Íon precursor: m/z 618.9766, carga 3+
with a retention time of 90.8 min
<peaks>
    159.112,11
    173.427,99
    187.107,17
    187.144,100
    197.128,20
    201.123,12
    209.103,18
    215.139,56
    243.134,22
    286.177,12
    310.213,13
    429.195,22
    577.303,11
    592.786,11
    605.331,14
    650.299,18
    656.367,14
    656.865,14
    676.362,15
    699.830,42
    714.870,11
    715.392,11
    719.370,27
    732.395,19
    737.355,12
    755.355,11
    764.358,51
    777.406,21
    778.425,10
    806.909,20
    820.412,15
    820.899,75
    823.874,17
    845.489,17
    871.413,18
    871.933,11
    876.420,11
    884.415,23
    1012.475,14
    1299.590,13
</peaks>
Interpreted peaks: {"737.355": "y6", "884.415": "y7 +F", "1012.475": "y8 +Q", "592.786": "y10++ +TA", "1299.590": "y11 +D", "650.299": "y11++", "699.830": "y12++ +V", "764.358": "y13++ +E", "820.899": "y14++ +I", "871.413": "y15++ +T", "215.139": "b2 +LT", "755.355": "y13-H2O++", "197.128": "b2-H2O", "310.213": "b3-H2O", "187.144": "a2", "243.134": "IE internal"}
Peptide call: LTIEVDTAQFEDAM(+15.99)KK
Probability correct: 0.99
Modified residues: oxidation on M14 | Chemical formula: C80H131N19O29S | Calculated mass: 1853.9081 Da | Mass error: -0.1 ppm | Cleavages seen: 9 of 15 | Protein match: Trigger factor (tig, A0A3E2VFI7) | Position in protein: 15-30 | Species: Enterocloster citroniae | Order not shown by the fragments: T7-A8, E11-K16

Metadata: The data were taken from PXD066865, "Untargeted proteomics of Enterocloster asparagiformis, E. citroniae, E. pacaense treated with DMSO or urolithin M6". The sample: material: cell lysate; treatment: vehicle (DMSO); time: 4 h. Protease: trypsin. Which instrument? Orbitrap Fusion.